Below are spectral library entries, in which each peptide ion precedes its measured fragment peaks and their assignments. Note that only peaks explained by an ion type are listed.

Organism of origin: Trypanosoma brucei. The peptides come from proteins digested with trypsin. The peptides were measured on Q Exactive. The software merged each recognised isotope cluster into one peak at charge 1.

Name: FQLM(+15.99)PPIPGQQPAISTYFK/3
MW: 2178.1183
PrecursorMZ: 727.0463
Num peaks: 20
101.072 23 immonium Q
120.081 49 immonium F
129.103 19 y1-H2O
130.087 9 y1-NH3
136.076 79 immonium Y
147.113 39 y1
276.134 16 b2
283.141 47 int PGQ
308.197 24 int PPI
389.220 11 b3
411.198 28 int PGQQ
457.245 6 y3
518.778 6 y9-H2O++
536.257 30 b4
633.313 5 b5
645.323 15 y5
758.411 5 y6
829.445 7 y7
843.443 29 b7
926.499 100 y8
Probability: 99%

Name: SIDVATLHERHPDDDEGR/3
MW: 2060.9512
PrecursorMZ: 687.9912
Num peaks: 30
102.056 4 immonium E
110.072 5 immonium H
171.113 2 int VA
173.129 69 a2
175.119 12 y1
183.113 4 b2-H2O
187.108 6 int DV-CO
201.124 19 b2
215.103 2 int DV
215.139 6 int TL
229.119 3 int ID
232.140 10 y2
316.151 31 b3
361.183 15 y3
476.210 13 y4
591.237 11 y5
613.269 5 y10++
738.336 5 y12++
738.831 5 y12++ isotope
803.315 17 y7
865.404 2 y15-NH3++
940.375 3 y8
1096.478 5 y9
1362.585 18 y11
1576.711 36 y13
1630.725 7 y14-NH3
1647.751 63 y14
1746.817 39 y15
1843.836 18 y16-H2O
1861.845 100 y16
Probability: 99%

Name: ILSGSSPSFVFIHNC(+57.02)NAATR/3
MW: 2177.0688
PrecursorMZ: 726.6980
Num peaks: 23
110.072 19 immonium H
112.088 3 immonium R-NH3
120.081 21 immonium F
158.093 5 y1-NH3
175.120 23 y1
199.181 100 a2
227.176 37 b2
240.134 3 int LSG-H2O
257.124 3 int NAA
258.144 5 int LSG
296.197 28 b3-H2O
332.160 4 int PSF
472.209 3 y8++
692.319 5 y6
806.363 33 y7
817.392 35 y14++
860.909 6 y15++
943.418 79 y8
967.467 6 y18-H2O++
976.453 59 y18++
1056.493 26 y9
1203.578 32 y10
1302.630 6 y11
Probability: 99%